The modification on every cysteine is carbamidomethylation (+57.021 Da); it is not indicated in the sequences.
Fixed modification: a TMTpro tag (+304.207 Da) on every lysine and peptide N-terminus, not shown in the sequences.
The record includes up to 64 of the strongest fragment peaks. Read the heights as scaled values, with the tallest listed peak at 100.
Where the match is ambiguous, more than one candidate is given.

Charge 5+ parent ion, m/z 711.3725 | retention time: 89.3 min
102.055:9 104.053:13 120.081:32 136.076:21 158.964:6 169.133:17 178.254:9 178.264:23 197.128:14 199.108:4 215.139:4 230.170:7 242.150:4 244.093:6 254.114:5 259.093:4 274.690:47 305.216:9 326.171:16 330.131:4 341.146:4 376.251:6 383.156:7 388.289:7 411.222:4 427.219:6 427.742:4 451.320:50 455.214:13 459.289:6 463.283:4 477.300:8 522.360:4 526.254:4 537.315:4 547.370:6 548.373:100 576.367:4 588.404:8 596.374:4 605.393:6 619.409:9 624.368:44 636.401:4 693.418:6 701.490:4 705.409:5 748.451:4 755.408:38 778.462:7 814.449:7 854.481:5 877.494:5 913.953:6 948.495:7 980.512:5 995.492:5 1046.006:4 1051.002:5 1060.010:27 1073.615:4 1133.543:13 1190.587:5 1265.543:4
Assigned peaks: imm E = 102.055, imm M = 104.053, imm F = 120.081, imm Y = 136.076, internal-PV-CO = 169.133, internal-PV = 197.128, internal-TP = 199.108, internal-LT = 215.139, internal-EE = 259.093, y2(2+) = 274.690, tag ion = 305.216, internal-PVE = 326.171, internal-EEA = 330.131, b1 = 376.251, internal-TPVE = 427.219, y1 = 451.320, internal-PVEE = 455.214, b2-H2O = 459.289, b2 = 477.300, internal-PVEEA = 526.254, y7(2+) = 537.315, y2 = 548.373, a3 = 596.374, y3 = 619.409, b3 = 624.368, y4 = 748.451, b4 = 755.408, b5 = 854.481, y5 = 877.494, b14(2+) = 913.953, b7-H2O = 980.512, b15(2+) = 995.492, b16-H2O(2+) = 1051.002, b16(2+) = 1060.010, y7 = 1073.615, b17(2+) = 1133.543
Best match: ATFMVGSYGPRPEEYEFLTPVEEAPK
Confidence: 0.99
PTMs: only the fixed ones | Calculated monoisotopic mass: 3551.8144 Da | Bond coverage: 15 of 25 | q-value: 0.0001 | Protein match: Rho GDP-dissociation inhibitor 2 (Arhgdib, Q61599) | Residues: 138-163 | Protein's organism: Mus musculus | Observed mass: 3551.826 Da

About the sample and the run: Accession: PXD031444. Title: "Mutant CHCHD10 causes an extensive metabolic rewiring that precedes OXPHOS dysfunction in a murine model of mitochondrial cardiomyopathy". The sample originates from Mus musculus. Recorded for this sample: material: heart. The protease used was trypsin. Acquisition: HCD on Orbitrap Fusion Lumos.